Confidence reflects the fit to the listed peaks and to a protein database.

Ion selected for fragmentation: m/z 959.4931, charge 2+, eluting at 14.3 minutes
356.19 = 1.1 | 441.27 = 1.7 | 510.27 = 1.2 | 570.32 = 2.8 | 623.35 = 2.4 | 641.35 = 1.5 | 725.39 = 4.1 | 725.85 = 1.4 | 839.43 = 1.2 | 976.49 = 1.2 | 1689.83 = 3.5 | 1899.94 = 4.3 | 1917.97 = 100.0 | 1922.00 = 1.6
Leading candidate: GGIQLTATAEHNPENRPL
Est. probability: 90%
Molecular formula: C81H132N26O28
Error: +0.6 ppm
Bond coverage: 7 of 17
Protein match: NADPH-dependent 7-cyano-7-deazaguanine reductase (queF, B2UN89)
Location: 119-136
Species: Akkermansia muciniphila
Observed mass: 1916.972 Da
Stretches of unproven order: G1-Q4, L5-T6, T8-E10, P13-R16, P17-L18
Ions assigned:
m/z 356.19: b4
m/z 570.32: b6
m/z 623.35: b7-H2O
m/z 641.35: b7
m/z 725.39: y6
m/z 839.43: y7
m/z 976.49: y8
m/z 1689.83: b16
m/z 1917.97: precursor

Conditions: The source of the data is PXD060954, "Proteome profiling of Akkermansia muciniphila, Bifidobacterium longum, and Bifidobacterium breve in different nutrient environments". This sample is of Akkermansia muciniphila ATCC BAA-835 origin. Sample conditions: strain: ATCC BAA-835; treatment: monoculture; medium: BHI base medium; material: cell pellet; time: 24 h. Enzymatic digestion was performed using trypsin. The instrument was timsTOF Pro.